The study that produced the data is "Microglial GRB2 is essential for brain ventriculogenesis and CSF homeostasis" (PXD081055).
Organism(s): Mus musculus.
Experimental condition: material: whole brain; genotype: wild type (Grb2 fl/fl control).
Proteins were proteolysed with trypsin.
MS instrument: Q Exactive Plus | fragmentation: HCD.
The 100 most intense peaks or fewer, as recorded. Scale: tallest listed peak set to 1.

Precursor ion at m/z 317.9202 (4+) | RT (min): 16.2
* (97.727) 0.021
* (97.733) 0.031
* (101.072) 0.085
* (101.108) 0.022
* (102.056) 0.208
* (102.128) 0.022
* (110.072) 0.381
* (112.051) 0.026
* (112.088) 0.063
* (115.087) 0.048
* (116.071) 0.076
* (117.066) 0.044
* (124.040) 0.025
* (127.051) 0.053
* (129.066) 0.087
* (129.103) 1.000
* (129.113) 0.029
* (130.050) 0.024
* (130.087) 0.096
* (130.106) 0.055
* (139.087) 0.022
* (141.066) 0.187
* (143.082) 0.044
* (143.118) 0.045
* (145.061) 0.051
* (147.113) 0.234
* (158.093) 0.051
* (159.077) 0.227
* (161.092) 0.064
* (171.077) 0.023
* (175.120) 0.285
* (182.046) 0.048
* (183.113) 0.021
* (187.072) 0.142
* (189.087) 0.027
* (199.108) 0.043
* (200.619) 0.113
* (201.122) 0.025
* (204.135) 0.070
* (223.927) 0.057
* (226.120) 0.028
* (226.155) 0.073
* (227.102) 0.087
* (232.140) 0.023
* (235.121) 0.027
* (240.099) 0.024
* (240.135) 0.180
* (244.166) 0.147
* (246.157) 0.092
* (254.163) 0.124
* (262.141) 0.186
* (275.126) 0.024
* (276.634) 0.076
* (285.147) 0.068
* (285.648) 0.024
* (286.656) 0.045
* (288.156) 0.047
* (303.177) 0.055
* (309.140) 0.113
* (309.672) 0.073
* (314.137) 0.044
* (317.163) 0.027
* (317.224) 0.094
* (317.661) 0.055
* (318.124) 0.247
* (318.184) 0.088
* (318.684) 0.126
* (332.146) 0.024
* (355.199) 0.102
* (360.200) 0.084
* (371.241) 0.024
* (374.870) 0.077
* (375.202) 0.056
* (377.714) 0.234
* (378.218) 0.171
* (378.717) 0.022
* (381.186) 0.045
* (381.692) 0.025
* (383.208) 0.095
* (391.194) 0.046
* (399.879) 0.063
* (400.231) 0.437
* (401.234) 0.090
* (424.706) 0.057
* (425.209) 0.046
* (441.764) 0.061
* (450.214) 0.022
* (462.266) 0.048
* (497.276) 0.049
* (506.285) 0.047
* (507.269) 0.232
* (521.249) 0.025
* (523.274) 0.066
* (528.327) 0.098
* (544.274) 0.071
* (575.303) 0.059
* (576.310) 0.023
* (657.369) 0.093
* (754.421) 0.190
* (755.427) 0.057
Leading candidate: AGEEKPEKPQR, probability 0.99
Molecular formula: C53H89N17O19 | Calculated mass: 1267.6521 Da | Matched intensity: 31% | Bond coverage: 10 of 10 | Organism: Mus musculus | Observed mass: 1267.652 Da | Residues the ladder does not order: none
Annotation: [(101.072, "a2"), (101.108, "immonium K"), (102.056, "immonium E"), (112.088, "immonium R-NH3"), (129.066, "b2"), (129.113, "immonium R"), (158.093, "y1-NH3"), (175.120, "y1"), (200.619, "y3^2"), (201.122, "y3^2 M+1"), (240.099, "b3-H2O"), (303.177, "y2"), (355.199, "EKP internal"), (377.714, "y6^2"), (378.218, "y6^2 M+1"), (378.717, "y6^2 M+2"), (383.208, "y3-NH3"), (399.879, "y10^3"), (400.231, "y3"), (401.234, "y3 M+1"), (441.764, "y7^2"), (497.276, "y8-H2O^2"), (506.285, "y8^2"), (528.327, "y4"), (657.369, "y5"), (754.421, "y6"), (755.427, "y6 M+1")]